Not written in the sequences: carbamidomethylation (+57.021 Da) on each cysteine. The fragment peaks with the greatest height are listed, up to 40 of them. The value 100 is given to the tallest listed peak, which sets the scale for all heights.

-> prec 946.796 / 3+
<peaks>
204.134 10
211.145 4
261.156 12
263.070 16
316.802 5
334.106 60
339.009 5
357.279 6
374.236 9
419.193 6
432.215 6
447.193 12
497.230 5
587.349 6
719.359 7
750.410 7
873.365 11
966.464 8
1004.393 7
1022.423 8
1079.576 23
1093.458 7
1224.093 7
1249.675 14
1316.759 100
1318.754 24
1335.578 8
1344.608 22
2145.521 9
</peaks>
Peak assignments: y2 +NK = 261.16 | y3 +I = 374.24 | y5 +NV = 587.35 | y6 +Y = 750.41 | y9 +DTL = 1079.58 | y11 +GI = 1249.68 | b10 = 1022.42 | b9-H2O = 873.37 | SDM internal = 334.11
ID: VGTM[Oxidation]GNLSDMFTYGVGIDTLYNVINK (0.60); or VGTMGNLSDM[Oxidation]FTYGVGIDTLYNVINK (0.25)
These differ only in where the modification sits.

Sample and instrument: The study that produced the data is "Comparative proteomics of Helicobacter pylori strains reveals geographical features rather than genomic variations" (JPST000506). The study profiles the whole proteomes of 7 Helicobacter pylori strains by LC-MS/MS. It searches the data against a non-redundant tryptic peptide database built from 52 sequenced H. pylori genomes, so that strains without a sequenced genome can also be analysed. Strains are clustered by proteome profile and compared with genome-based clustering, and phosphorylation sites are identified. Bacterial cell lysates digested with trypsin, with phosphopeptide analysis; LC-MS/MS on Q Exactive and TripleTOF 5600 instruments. Conditions of this sample: organism: Helicobacter pylori. Digestion: trypsin.